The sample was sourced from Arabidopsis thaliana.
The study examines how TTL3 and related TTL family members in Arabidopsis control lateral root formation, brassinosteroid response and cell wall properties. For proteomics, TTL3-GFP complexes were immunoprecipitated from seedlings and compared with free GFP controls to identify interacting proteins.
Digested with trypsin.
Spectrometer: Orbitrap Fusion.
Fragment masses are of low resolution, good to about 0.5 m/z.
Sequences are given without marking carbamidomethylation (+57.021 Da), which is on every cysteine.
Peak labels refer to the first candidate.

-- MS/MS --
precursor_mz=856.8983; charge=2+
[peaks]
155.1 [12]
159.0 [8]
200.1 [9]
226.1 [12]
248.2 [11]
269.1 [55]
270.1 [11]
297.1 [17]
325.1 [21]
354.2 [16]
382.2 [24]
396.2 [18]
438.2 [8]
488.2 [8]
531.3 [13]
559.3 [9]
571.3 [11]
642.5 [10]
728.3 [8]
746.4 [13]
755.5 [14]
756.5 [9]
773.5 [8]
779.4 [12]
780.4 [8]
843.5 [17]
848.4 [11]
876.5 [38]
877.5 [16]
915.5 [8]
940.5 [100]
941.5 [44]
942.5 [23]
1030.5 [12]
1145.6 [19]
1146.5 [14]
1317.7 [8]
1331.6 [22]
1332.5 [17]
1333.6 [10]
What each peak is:
* 248.2 = y2 +TK
* 915.5 = y9
* 1030.5 = y10 +D
* 1145.6 = y11 +D
* 1331.6 = y12 +W
* 155.1 = b2 +(+26)-GA
* 269.1 = b3 +N
* 382.2 = b4 +L
* 354.2 = a4
* 159.0 = immonium W
* 1146.5 = y11 isotope
* 1332.5 = y12 isotope
Match: (+26)-GANLWDDGSTHDAVTK
Probability: 0.85
Modified residues: an acetaldehyde adduct on the N-terminus; Calculated mass: 1711.7802 Da; Precursor error: +1.1 ppm; Explained intensity: 31%; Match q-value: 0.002